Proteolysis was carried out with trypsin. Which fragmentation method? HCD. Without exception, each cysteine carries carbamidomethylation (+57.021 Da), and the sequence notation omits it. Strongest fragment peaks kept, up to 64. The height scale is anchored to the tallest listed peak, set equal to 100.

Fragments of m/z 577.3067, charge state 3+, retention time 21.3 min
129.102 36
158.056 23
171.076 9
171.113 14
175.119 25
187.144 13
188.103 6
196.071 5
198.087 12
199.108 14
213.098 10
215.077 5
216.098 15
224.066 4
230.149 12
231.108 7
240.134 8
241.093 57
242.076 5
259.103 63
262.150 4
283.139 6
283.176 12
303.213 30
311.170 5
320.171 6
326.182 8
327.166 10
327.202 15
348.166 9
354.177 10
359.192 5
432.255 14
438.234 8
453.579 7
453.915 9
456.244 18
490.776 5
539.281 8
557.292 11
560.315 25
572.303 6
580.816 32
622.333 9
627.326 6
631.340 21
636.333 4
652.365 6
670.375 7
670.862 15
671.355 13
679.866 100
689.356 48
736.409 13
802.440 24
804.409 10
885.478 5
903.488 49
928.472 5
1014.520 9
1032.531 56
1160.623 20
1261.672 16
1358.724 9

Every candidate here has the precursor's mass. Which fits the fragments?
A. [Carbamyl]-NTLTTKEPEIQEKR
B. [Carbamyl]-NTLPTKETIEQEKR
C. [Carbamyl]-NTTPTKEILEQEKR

Answer: B ([Carbamyl]-NTLPTKETIEQEKR). The matched b and y ions number 11 for A, 18 for B and 10 for C.

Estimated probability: 0.99
Marked peaks: b1 = 158.06 | int. PT-CO = 171.11 | y1 = 175.12 | int. PT = 199.11 | int. TK = 230.15 | a2 = 231.11 | b2-H2O = 241.09 | b2-NH3 = 242.08 | b2 = 259.10 | y2 = 303.21 | int. PTK = 327.20 | b3-H2O = 354.18 | int. TKE = 359.19 | y3 = 432.26 | y11+++ = 453.58 | y11+++ isotope = 453.92 | int. PTKE = 456.24 | int. PTKET = 557.29 | y4 = 560.32 | y9-NH3++ = 572.30 | y9++ = 580.82 | y10-H2O++ = 622.33 | y10++ = 631.34 | int. PTKETI = 670.38 | y11-H2O++ = 670.86 | y11++ = 679.87 | y5 = 689.36 | y12++ = 736.41 | y6 = 802.44 | y7-H2O = 885.48 | y7 = 903.49 | b8 = 928.47 | y8-H2O = 1014.52 | y8 = 1032.53 | y9 = 1160.62 | y10 = 1261.67 | y11 = 1358.72